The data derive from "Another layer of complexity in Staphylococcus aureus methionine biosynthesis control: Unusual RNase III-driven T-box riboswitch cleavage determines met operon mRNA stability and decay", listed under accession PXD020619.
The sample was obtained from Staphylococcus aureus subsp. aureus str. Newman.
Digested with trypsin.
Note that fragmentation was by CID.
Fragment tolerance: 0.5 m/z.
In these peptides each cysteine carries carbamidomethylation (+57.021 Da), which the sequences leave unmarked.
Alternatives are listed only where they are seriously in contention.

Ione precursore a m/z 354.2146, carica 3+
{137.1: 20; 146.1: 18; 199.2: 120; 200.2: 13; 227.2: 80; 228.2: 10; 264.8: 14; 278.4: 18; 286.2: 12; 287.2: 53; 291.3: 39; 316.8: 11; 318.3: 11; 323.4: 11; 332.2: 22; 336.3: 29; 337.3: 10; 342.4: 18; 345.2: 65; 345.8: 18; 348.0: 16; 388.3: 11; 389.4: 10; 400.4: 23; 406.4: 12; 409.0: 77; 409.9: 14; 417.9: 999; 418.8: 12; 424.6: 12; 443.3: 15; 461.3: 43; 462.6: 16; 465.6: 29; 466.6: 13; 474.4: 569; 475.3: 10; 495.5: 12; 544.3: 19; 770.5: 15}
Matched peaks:
- 291.3: y2 +K[+8.0142]K[+8.0142]
- 332.2: y6^2+
- 417.9: y8^2+ +GN
- 474.4: y9^2+ +L
- 227.2: b2 +IL
- 199.2: a2
Proposed peptides: {"ILGNGSLDK[+8.0142]K[+8.0142]": "secure, 99%"}
Mods: a heavy SILAC label on K9 and a heavy SILAC label on K10
Error: -3.7 ppm
Matched intensity: 73%
Backbone bonds with an ion: 4 of 9
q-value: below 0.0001
Protein's organism: Staphylococcus aureus
Precursor neutral mass: 1059.622 Da
Residues whose order the peaks leave open: G3-N4, G5-D8